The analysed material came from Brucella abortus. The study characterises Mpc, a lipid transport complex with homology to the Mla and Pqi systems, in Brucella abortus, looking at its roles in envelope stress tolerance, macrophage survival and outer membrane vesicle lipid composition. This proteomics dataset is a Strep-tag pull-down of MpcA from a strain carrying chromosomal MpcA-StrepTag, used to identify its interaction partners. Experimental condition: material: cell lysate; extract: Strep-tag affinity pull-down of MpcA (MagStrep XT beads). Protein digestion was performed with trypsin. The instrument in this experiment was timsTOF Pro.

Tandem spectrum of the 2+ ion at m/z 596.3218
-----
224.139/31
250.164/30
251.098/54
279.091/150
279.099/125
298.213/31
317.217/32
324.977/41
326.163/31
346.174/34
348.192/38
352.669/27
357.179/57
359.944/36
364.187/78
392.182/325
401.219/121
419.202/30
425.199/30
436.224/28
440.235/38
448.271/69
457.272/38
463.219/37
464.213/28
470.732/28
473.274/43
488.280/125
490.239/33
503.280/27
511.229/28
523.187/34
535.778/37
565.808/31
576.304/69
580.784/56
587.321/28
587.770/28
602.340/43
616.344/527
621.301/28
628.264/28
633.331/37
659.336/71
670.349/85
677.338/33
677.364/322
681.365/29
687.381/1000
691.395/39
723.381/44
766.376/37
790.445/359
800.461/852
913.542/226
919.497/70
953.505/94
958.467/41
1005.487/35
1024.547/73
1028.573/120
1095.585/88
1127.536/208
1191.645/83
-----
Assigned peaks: y4 = 488.280, y5 = 616.344, y6 = 687.381, y7 = 800.461, y8 = 913.542, y8^2 = 457.272, y9 = 1028.573, b2 = 279.099, b3 = 392.182, b5 = 576.304, y6-NH3 = 670.349, y8-H2O^2 = 448.271, a2 = 251.098, a3 = 364.187, precursor-H2O^2 = 587.321, precursor = 1191.645, internal ILA = 298.213
Sequence: YDILAQEALR (near certain)
Elemental formula: C53H86N14O17 | Intensity explained: 57% | Backbone bonds with an ion: 6 of 9 | Protein: Stringent starvation protein B (BruAb1_1399, Q57CA5) | Protein positions: 8-17 | Species: Brucella abortus | Order taken from the database: E7-R10